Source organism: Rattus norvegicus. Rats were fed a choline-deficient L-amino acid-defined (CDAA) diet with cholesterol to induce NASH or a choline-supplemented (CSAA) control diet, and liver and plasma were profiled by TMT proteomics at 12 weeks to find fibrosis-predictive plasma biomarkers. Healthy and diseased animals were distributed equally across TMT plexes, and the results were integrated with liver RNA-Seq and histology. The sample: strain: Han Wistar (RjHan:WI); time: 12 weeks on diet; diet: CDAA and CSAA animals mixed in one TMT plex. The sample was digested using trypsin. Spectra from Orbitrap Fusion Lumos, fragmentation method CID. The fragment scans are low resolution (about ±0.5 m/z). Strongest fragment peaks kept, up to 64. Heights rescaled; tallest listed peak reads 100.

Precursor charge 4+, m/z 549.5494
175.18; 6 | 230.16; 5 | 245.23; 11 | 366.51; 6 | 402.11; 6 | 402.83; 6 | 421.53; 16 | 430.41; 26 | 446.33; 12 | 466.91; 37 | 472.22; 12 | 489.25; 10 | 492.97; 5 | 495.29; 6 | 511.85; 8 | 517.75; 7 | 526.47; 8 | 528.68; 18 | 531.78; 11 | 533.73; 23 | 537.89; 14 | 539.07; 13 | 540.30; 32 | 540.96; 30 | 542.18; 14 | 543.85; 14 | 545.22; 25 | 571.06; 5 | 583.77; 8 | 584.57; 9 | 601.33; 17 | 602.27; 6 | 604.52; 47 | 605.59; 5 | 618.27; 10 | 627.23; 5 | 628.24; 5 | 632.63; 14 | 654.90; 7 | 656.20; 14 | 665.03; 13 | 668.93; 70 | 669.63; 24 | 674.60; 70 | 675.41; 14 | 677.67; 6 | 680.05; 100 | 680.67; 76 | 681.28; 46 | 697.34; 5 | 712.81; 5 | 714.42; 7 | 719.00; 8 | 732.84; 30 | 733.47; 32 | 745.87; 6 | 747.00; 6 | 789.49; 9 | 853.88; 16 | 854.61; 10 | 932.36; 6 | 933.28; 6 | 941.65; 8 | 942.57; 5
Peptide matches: {"[TMT6plex]-SEK[TMT6plex]EFQEQLESARR": "99%"}
Modified residues: a TMT 6/10/11-plex tag on the N-terminus and a TMT 6/10/11-plex tag on K3
Chemical formula: C88[13C]8H157N25[15N]2O31
Intensity explained: 43%
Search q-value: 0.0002
Protein: Methylcrotonoyl-CoA carboxylase subunit alpha, mitochondrial (Mccc1, Q5I0C3)
Species: Rattus norvegicus
Annotation: {"674.60": "b13^3+", "668.93": "b7^2+", "604.52": "b6^2+", "466.91": "b4^2+", "540.30": "b5^2+", "732.84": "b8^2+", "430.41": "y7^2+", "545.22": "parent-H2O^4+", "601.33": "y5-NH3", "853.88": "b10^2+", "632.63": "y10^2+", "472.22": "y4-NH3", "446.33": "b2", "245.23": "y4^2+", "618.27": "y5", "489.25": "y4", "789.49": "b9^2+", "714.42": "y6-NH3", "175.18": "y1", "602.27": "y5-NH3 isotope", "932.36": "b4"}